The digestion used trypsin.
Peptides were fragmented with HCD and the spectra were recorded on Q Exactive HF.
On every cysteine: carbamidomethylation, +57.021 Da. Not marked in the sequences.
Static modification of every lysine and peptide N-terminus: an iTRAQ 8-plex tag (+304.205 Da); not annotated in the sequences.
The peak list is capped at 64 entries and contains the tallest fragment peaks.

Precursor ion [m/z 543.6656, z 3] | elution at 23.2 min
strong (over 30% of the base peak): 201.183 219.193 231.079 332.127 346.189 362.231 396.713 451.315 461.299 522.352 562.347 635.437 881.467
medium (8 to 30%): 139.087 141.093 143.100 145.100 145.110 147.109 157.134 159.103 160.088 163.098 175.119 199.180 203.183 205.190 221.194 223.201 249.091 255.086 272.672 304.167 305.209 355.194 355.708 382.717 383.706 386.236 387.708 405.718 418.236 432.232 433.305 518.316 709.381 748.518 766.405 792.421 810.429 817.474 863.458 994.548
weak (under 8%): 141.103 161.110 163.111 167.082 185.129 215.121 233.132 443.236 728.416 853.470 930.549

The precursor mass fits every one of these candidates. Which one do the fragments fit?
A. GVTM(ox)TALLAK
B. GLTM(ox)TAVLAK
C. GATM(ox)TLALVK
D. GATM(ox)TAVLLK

Final answer: A, GVTM(ox)TALLAK.

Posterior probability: 99%
Peak assignments: 451.315 = y1; 522.352 = y2; 635.437 = y3; 748.518 = y4; 362.231 = b1; 461.299 = b2; 562.347 = b3; 709.381 = b4; 810.429 = b5; 881.467 = b6; 994.548 = b7; 792.421 = b5-H2O; 863.458 = b6-H2O; 930.549 = b7-CH4SO; 433.305 = a2; 853.470 = a6; 305.209 = intact tag